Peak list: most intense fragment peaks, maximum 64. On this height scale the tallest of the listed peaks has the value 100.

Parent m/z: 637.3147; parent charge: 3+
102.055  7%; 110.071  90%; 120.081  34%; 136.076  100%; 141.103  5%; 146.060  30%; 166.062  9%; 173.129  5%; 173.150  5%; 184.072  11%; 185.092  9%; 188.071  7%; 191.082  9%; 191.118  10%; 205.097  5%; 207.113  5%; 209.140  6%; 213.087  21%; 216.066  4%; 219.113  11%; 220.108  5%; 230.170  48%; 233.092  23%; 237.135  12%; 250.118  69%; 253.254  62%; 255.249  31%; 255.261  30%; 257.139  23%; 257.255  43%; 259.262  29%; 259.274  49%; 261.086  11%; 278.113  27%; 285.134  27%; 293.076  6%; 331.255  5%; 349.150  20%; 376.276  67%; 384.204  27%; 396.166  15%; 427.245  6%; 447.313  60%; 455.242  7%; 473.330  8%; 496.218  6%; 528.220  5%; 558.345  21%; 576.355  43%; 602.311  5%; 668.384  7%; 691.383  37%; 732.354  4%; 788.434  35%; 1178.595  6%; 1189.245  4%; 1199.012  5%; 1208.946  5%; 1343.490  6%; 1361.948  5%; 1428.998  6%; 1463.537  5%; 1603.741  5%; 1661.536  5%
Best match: NYAFVHFENPDEAK[TMT6plex], 99%
Mods: a TMT 6/10/11-plex tag on K14
Elemental formula: C85[13C]4H125N20[15N]O26
Calculated mass: 1908.9209 Da
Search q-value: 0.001
Source protein: RNA-binding protein 4 (MGAL_10B054948, A0A8B6F942)
Neutral mass: 1908.922 Da
Order not shown by the fragments: N1-Y2, V5-H6, F7-N9
Peak assignments: {"136.076": "immonium Y", "110.071": "immonium H", "250.118": "a2+", "376.276": "y1+", "447.313": "y2+", "230.170": "whole tag", "576.355": "y3+", "691.383": "y4+", "788.434": "y5+", "120.081": "immonium F", "384.204": "internal FVH", "278.113": "b2+", "285.134": "internal HF", "257.139": "internal HF-CO", "558.345": "y3-H2O+", "213.087": "internal PD", "349.150": "b3+", "237.135": "internal VH", "219.113": "internal AF", "261.086": "b2-NH3+", "191.118": "internal AF-CO", "185.092": "internal PD-CO", "102.055": "immonium E", "455.242": "internal AFVH", "1178.595": "y8+", "209.140": "internal VH-CO", "496.218": "b4+", "528.220": "internal HFEN"}

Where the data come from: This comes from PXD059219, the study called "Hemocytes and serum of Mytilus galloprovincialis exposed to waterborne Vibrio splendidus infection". Sample: Mytilus galloprovincialis. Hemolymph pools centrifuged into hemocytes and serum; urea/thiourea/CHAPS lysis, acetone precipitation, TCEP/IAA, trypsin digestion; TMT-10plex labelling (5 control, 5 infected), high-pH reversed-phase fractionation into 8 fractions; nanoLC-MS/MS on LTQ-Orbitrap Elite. Conditions of this sample: run type: fraction series; material: hemocytes; tmt mix: 5 control and 5 Vibrio splendidus infected pools; fraction: high pH fraction 3. The protein sample was treated with trypsin for digestion. Recorded on LTQ Orbitrap Elite.